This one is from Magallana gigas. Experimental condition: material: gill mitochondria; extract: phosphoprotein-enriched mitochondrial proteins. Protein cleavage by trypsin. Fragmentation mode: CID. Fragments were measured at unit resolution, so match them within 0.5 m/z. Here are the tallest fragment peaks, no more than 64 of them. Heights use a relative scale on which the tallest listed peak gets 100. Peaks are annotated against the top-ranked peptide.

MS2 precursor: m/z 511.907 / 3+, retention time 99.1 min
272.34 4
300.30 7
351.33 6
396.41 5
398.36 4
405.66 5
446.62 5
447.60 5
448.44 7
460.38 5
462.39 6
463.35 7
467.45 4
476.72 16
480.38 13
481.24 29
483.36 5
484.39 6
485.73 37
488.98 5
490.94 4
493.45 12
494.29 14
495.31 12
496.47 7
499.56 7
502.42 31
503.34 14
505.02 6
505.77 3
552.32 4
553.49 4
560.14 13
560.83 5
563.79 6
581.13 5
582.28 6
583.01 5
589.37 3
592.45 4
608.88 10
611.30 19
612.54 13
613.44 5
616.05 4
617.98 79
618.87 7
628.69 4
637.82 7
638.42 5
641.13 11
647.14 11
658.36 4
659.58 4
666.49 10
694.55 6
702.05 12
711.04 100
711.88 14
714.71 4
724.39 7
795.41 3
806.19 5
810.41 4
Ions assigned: 351.33 y3; 480.38 y4; 611.30 y5; 724.39 y6; 560.14 y9^2+; 617.98 y10^2+; 711.04 y11^2+; 300.30 b2; 552.32 b4; 810.41 b6; 608.88 y10-H2O^2+; 702.05 y11-H2O^2+
Interpretation: IWDHEELMEGFK
Conf.: firm, 99%
Modifications: none
Elemental formula: C70H100N16O21S
Monoisotopic mass: 1532.6970 Da
Share of listed intensity explained: 39%
Backbone bonds with an ion: 8 of 11
Observed mass: 1532.699 Da